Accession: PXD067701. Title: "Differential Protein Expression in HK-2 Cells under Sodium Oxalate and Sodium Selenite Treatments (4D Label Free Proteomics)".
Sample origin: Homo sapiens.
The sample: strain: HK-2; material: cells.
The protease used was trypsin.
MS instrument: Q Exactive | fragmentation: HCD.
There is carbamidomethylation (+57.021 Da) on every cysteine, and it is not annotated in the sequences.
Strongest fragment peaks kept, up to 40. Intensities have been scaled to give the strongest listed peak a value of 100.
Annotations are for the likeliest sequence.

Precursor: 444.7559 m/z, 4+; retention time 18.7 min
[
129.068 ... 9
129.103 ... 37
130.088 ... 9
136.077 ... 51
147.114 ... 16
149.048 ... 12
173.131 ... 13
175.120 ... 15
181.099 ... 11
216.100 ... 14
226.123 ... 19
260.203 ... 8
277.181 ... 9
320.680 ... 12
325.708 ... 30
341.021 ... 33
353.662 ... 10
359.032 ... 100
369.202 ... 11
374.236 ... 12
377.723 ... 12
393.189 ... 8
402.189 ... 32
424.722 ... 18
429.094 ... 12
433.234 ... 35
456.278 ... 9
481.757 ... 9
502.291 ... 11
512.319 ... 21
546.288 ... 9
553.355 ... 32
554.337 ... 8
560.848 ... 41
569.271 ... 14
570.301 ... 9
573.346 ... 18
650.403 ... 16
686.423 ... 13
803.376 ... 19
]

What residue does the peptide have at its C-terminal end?
That is lysine (K).

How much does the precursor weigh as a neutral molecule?
The calculation (m/z − 1.00728) × 4 returns 1774.994 Da.

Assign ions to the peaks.
y_1 +K = 147.114 | y_2 +L = 260.203 | y_5 +NGA = 502.291 | y_6 +A = 573.346 | y_7 +L = 686.423 | y_9^2+ +PQ = 456.278 | b_5^2+ = 320.680 | b_6^2+ +P = 369.202 | b_7^2+ +Q = 433.234 | b_8^2+ +P = 481.757 | y_1-H2O = 129.103 | y_1-NH3 = 130.088 | b_7-NH3^2+ = 424.722

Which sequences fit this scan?
RKEEPPQPQLANGALK (99%)

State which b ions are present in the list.
b5, b6, b7 and b8.

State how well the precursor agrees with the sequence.
m/z calculated: 444.7495. Resulting error: +14.3 ppm.

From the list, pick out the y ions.
y1, y2, y5, y6, y7 and y9.